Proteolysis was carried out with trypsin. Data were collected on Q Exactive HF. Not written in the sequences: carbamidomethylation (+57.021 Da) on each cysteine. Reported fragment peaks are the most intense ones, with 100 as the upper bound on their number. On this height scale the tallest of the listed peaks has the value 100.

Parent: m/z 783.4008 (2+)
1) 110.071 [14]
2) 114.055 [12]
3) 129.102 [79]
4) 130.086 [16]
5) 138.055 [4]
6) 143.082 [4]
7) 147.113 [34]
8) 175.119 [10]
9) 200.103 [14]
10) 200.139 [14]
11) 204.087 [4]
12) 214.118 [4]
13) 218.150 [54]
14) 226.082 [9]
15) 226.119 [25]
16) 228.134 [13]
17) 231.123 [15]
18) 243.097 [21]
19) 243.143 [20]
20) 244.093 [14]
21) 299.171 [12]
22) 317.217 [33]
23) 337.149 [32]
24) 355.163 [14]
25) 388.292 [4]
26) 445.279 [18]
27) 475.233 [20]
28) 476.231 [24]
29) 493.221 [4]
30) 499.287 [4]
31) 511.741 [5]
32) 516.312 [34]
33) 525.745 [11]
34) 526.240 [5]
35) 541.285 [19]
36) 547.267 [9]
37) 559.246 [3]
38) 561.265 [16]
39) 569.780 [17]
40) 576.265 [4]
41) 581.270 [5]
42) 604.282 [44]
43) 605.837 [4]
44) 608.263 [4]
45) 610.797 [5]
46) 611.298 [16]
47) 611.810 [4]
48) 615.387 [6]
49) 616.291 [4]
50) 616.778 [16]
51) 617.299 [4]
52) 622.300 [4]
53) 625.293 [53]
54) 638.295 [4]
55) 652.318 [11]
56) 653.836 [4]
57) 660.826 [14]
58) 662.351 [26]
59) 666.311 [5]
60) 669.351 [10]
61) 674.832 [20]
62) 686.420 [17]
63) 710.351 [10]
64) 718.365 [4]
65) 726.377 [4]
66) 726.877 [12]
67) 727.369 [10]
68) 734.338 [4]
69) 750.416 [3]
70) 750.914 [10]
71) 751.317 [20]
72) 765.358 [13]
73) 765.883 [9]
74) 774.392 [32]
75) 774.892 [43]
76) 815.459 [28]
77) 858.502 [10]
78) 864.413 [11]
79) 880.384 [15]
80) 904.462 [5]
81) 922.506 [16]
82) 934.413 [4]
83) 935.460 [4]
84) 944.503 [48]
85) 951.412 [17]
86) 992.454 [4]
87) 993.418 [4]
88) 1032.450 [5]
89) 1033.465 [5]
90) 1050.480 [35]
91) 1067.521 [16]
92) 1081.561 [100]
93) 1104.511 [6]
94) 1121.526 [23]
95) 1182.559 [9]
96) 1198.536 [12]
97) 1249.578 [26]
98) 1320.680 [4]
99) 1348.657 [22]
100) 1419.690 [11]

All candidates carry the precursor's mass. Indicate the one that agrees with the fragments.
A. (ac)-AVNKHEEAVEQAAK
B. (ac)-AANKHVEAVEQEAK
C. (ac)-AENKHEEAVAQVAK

Final answer: C, (ac)-AENKHEEAVAQVAK. Tally of matched b and y ions: 8 for A, 9 for B and 28 for C.

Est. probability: 99%
Interpreted peaks:
- 110.071: imm(H)
- 114.055: b1
- 129.102: y1-H2O
- 130.086: y1-NH3
- 147.113: y1
- 200.103: internal-AQ
- 200.139: y2-H2O
- 218.150: y2
- 226.082: internal-EN-H2O
- 228.134: internal-QV
- 243.097: b2
- 243.143: internal-NK
- 244.093: internal-EN
- 299.171: internal-VAQ
- 317.217: y3
- 445.279: y4
- 499.287: y5-NH3
- 516.312: y5
- 525.745: b9(2+)
- 541.285: y10(2+)
- 561.265: b10(2+)
- 604.282: b5-H2O
- 615.387: y6
- 616.291: b11-H2O(2+)
- 616.778: b11-NH3(2+)
- 622.300: b5
- 625.293: b11(2+)
- 653.836: y12-NH3(2+)
- 662.351: y12(2+)
- 666.311: b12-NH3(2+)
- 674.832: b12(2+)
- 686.420: y7
- 710.351: b13(2+)
- 718.365: y13-NH3(2+)
- 726.877: y13(2+)
- 774.392: p-H2O(2+)
- 774.892: p-NH3(2+)
- 815.459: y8
- 880.384: b7
- 944.503: y9
- 951.412: b8
- 1033.465: b9-NH3
- 1050.480: b9
- 1081.561: y10
- 1104.511: b10-NH3
- 1121.526: b10
- 1249.578: b11
- 1348.657: b12
- 1419.690: b13